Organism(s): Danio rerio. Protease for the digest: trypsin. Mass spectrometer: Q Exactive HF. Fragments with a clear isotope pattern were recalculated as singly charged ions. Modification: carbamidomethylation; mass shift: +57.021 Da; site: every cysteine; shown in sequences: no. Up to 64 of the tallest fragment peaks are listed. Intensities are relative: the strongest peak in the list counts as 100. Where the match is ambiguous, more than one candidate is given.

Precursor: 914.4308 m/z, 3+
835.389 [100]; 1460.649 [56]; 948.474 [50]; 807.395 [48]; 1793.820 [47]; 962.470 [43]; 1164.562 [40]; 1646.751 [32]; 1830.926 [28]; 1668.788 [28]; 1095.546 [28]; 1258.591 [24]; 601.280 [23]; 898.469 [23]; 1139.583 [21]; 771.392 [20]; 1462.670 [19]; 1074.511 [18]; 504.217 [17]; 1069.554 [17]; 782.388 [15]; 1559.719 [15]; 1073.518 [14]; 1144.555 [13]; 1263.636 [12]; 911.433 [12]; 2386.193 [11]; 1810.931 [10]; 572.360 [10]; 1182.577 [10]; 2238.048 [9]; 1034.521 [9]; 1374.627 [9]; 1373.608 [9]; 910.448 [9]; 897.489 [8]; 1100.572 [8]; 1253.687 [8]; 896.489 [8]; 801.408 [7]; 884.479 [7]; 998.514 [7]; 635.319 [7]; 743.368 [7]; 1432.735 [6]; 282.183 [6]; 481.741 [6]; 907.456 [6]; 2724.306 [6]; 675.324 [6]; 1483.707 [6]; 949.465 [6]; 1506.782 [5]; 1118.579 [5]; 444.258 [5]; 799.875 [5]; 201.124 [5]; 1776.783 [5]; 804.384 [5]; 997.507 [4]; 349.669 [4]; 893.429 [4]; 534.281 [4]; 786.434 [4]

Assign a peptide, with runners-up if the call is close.
RM[+15.9949]EAPPHIFSVSDNAYQFMLTDR
Certainty: secure

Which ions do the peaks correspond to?
b(6)^2 = 349.669; b(5) = 601.280; y(5) = 635.319; b(7)-64 = 771.392; y(6) = 782.388; a(7) = 807.395; b(7) = 835.389; b(8)-64 = 884.479; y(7)-17 = 893.429; y(7) = 910.448; b(8) = 948.474; y(8) = 1073.518; b(9) = 1095.546; b(10)-64 = 1118.579; y(9) = 1144.555; b(10)-18 = 1164.562; b(10) = 1182.577; y(10) = 1258.591; b(11)-18 = 1263.636; y(11) = 1373.608; y(12) = 1460.649; b(13) = 1483.707; y(13) = 1559.719; y(14) = 1646.751; b(15) = 1668.788; y(15)-17 = 1776.783; y(15) = 1793.820

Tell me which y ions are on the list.
y5, y6, y7, y8, y9, y10, y11, y12, y13, y14 and y15.